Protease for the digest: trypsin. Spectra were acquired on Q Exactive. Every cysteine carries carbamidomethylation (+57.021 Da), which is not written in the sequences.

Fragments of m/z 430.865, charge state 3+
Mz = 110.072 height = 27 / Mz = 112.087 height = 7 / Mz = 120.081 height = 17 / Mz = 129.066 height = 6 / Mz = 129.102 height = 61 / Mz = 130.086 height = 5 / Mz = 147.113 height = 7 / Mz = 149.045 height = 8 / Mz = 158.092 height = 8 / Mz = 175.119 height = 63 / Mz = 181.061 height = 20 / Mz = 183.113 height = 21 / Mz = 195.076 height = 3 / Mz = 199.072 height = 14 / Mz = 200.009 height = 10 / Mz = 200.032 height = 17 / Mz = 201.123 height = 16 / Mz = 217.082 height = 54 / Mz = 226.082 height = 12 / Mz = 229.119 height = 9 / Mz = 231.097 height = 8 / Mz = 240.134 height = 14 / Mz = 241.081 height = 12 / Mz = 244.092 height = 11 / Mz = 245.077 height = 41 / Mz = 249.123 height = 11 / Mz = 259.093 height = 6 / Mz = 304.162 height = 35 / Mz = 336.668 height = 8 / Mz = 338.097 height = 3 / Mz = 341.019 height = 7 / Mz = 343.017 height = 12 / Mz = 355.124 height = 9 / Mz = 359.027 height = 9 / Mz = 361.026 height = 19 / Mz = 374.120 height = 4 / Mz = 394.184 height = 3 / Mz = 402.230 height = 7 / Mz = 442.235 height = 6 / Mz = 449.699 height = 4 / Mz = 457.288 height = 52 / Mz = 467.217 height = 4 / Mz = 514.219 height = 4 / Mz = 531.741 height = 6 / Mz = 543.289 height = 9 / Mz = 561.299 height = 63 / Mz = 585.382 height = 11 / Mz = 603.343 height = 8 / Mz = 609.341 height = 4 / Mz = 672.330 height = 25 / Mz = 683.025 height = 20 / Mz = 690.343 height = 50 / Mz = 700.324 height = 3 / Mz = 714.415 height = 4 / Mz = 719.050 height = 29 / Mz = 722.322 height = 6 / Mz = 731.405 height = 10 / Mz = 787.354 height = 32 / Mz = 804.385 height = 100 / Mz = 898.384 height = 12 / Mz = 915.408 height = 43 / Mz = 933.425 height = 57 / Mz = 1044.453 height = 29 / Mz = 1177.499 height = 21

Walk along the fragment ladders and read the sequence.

The uncharged mass of the precursor at m/z 430.865 (3+) is 1289.573 Da.

y ladder from the C-terminus, baseline water + proton = 19.018:
y1 175.119: +156.101 = R
y2 304.162: +129.043 = E
y4 561.299: +257.137 = a gap that fits E + K, or R + T (order open)
y5 690.343: +129.044 = E
y6 804.385: +114.042 = N
y7 933.425: +129.040 = E
y9 1177.499: +244.074 = a gap that fits D + E, or M(+15.99) + P (order open)
Going from the last y ion to the whole peptide (MH+): 113.08 = L/I

That gives L{244.074}ENE{257.137}ER; these steps do not settle the rest. L is written for L/I.

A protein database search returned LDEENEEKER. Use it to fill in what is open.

244.074 = DE (calculated 244.070)
257.137 = EK (calculated 257.138)
Peptide mass: 1289.574 Da (calculated).

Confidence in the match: 99%
Peak assignments:
immonium R-NH3 112.087
y1-NH3 158.092
y1 175.119
a2 201.123
int DE-CO 217.082
int EN-H2O 226.082
b2 229.119
int EE-CO 231.097
int EE-H2O 241.081
int EN 244.092
int DE 245.077
int EE 259.093
y2 304.162
y5-H2O++ 336.668
int DEE 374.120
y6-NH3++ 394.184
y7++ 467.217
y8++ 531.741
y4-H2O 543.289
y4 561.299
y5-H2O 672.330
y5 690.343
y6-NH3 787.354
y6 804.385
y7 933.425
y8-H2O 1044.453
y9 1177.499